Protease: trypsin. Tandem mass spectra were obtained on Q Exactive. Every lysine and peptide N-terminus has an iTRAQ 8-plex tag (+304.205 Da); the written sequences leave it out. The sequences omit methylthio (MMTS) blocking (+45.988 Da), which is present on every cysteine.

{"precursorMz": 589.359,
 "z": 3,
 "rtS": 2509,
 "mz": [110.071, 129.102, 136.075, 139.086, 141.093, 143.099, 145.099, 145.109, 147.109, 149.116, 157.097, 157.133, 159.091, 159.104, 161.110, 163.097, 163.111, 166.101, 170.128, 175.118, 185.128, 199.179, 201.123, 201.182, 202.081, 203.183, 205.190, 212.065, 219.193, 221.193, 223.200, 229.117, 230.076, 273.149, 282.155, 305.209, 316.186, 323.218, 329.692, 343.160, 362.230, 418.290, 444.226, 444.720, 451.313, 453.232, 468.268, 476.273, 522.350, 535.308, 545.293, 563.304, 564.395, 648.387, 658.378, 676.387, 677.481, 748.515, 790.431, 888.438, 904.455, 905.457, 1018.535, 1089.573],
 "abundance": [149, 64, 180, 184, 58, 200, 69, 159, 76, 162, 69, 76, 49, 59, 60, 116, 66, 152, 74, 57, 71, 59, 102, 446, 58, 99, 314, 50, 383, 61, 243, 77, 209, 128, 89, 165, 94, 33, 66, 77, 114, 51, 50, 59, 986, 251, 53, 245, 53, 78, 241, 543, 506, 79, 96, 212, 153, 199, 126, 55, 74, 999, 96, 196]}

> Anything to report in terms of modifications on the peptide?
Modifications to report: none.

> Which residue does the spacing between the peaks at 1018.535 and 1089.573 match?
Observed 71.038, residue mass 71.037, matched to alanine (A).

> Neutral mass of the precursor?
1765.055 Da; that is (m/z − 1.00728) times 3.

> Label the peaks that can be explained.
905.457 -> b6+; 451.313 -> y1+; 564.395 -> y2+; 748.515 -> y4+; 1089.573 -> b8+; 305.209 -> cleaved tag; 677.481 -> y3+; 790.431 -> b5+; 1018.535 -> b7+

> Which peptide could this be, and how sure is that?
#1 ALDEGDIAILK | 90%

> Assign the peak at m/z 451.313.
The signal at m/z 451.313 is annotated y1+: the last residue (K), charge 1+.

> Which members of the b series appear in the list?
b5, b6, b7 and b8.

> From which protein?
26S protease regulatory subunit 7 (Psmc2, A0A0V1FX76), residues 23 to 33.